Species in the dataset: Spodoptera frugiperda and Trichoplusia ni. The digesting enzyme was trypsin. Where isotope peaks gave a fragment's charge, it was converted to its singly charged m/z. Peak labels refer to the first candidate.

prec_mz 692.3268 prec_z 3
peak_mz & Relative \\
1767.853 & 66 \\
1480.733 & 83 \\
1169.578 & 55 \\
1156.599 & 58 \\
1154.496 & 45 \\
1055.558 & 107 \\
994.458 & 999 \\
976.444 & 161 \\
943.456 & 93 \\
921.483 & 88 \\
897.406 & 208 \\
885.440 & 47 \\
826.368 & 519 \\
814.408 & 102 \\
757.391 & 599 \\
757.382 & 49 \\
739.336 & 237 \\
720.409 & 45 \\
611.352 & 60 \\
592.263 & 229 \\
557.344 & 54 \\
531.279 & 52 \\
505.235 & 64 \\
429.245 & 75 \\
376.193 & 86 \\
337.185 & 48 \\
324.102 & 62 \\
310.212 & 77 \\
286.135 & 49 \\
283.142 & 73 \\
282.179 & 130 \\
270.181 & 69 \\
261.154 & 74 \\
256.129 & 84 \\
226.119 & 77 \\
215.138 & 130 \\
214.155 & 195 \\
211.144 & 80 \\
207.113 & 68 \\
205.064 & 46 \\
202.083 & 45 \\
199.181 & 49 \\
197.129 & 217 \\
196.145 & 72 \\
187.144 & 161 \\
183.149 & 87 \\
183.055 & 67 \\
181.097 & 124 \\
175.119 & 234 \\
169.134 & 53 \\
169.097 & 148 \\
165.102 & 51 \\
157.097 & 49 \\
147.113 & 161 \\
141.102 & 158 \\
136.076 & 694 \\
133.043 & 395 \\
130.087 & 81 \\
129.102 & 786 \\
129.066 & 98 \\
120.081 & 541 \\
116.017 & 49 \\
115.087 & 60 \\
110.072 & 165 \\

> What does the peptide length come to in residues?
A total of 18 residues.

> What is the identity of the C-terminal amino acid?
Arginine, R.

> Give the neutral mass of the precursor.
Mass (neutral) 2073.959 Da, computed as (m/z − 1.00728) × 3.

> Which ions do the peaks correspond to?
120.081 [immonium F]; 133.043 [immonium C(cam)]; 136.076 [immonium Y]; 141.102 [int(PA-CO)]; 169.097 [int(PA)]; 175.119 [y1]; 183.149 [int(PL-CO)]; 202.083 [b2]; 211.144 [int(PL)]; 256.129 [int(PAS)]; 282.179 [int(PLA)]; 324.102 [int(YC[Carbamidomethyl])]; 376.193 [y3]; 505.235 [y4]; 592.263 [y5]; 611.352 [b6]; 739.336 [y6]; 826.368 [y7]; 897.406 [y8]; 921.483 [b8]; 976.444 [y9-H2O]; 994.458 [y9]; 1154.496 [y10]

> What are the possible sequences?
SNKPLAFYC[Carbamidomethyl]PASFSENSR
P(correct): 99%

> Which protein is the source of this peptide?
DDB1- and CUL4-associated factor 8 isoform X1 (LOC118265407, A0A9R0EB43, Spodoptera frugiperda), residues 464 to 481; number of other genes with the same peptide: 1.